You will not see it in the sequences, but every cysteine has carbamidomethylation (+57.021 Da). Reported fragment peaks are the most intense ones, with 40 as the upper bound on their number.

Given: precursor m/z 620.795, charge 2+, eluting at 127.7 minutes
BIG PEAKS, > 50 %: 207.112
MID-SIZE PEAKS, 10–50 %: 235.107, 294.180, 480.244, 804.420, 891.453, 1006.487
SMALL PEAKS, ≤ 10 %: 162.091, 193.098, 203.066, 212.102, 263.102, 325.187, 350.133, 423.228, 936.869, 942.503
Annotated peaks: 294.180 -> y2 +FK, 423.228 -> y3 +E, 480.244 -> y4 +G, 804.420 -> y7 +PNL, 891.453 -> y8 +S, 1006.487 -> y9 +D, 235.107 -> b2 +SF, 350.133 -> b3 +D, 207.112 -> a2, 203.066 -> internal DS, 212.102 -> internal PN, 263.102 -> internal FD, 325.187 -> internal PNL
First choice: SFDSPNLGEFK [0.99]
Modified residues: none
Calculated mass: 1239.5772 Da
Share of listed intensity explained: 93%
Bond coverage: 6 of 10
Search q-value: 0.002
Observed mass: 1239.575 Da
Specificity: one end was not made by the enzyme
Order taken from the database: S1-F2, P5-L7, F10-K11

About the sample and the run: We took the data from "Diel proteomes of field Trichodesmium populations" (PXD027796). Conditions of this sample: organism: Trichodesmium; material: colonies of mixed morphology; setting: open ocean surface, subtropical Atlantic; extract: SDS protein extract, tryptic digest. Proteins were subjected to digestion with trypsin. Spectra from Q Exactive HF.